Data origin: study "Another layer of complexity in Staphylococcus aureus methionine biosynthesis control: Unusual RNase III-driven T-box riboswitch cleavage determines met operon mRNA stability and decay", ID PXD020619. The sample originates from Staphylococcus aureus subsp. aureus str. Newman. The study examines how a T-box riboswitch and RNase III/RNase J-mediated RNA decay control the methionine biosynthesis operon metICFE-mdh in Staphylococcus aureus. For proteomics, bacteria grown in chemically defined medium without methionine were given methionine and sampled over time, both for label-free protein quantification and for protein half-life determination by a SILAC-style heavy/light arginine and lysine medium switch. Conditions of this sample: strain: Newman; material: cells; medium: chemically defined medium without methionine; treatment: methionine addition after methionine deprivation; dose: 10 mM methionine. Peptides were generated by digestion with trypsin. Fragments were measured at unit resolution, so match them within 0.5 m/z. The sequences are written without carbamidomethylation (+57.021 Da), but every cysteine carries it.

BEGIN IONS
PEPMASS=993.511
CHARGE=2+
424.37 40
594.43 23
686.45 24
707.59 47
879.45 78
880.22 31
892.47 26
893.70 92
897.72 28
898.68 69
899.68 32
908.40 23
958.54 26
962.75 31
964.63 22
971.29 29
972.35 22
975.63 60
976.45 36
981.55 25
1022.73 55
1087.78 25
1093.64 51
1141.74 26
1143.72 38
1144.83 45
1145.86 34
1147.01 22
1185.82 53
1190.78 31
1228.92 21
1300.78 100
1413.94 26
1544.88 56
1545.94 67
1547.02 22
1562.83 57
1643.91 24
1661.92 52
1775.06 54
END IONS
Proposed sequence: DITDQLDYEGELGIVIGK[+8.0142]
Assignment confidence: 0.99
Elemental formula: C81[13C]6H140N18[15N]2O32 | Intensity explained: 53% | Backbone bonds with an ion: 11 of 17 | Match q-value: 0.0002 | Neutral mass: 1985.007 Da | Order taken from the database: D1-I2, T3-Q5, G10-E11, G13-I14, G17-K18
Fragment matches:
* 424.37 = y4
* 594.43 = y6
* 686.45 = b6
* 707.59 = y7
* 879.45 = y16(2+)
* 893.70 = y9
* 964.63 = b8
* 1022.73 = y10
* 1093.64 = b9
* 1185.82 = y11
* 1300.78 = y12
* 1413.94 = y13
* 1544.88 = b14-H2O
* 1562.83 = b14
* 1643.91 = b15-H2O
* 1661.92 = b15
* 1775.06 = b16